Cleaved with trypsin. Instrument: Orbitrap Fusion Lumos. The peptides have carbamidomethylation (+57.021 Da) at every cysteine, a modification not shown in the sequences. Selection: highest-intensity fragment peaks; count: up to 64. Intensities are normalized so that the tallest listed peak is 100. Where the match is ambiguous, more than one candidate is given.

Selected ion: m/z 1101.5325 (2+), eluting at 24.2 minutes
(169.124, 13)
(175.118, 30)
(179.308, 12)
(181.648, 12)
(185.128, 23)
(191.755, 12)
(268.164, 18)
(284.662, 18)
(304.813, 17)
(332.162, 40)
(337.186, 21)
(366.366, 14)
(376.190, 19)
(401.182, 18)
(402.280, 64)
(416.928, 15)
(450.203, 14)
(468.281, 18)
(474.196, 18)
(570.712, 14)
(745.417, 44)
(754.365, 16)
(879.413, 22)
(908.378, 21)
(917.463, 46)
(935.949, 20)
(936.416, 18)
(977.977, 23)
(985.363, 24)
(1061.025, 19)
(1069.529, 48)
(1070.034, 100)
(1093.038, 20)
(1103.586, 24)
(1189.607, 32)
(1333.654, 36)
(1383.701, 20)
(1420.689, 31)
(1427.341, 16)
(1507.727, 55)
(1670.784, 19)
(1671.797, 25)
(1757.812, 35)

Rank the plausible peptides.
IAM(+15.99)LSYSSGSSGKGDEVDKVR
ID confidence: 0.99

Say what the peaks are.
* 175.118 = y1
* 402.280 = y3
* 745.417 = y6
* 917.463 = y8
* 1189.607 = y11
* 1333.654 = y13
* 1420.689 = y14
* 1507.727 = y15
* 754.365 = y15 2+
* 1670.784 = y16
* 1757.812 = y17
* 879.413 = y17 2+
* 935.949 = y18 2+
* 185.128 = b2
* 332.162 = b3
* 268.164 = b3-CH4SO
* 468.281 = b5-CH4SO
* 1069.529 = parent-CH4SO 2+
* 1070.034 = parent-CH4SO 2+ iso1
* 1671.797 = y16 iso1

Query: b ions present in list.
b2 and b3.

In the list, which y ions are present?
y1, y3, y6, y8, y11, y13, y14, y15, y16, y17 and y18.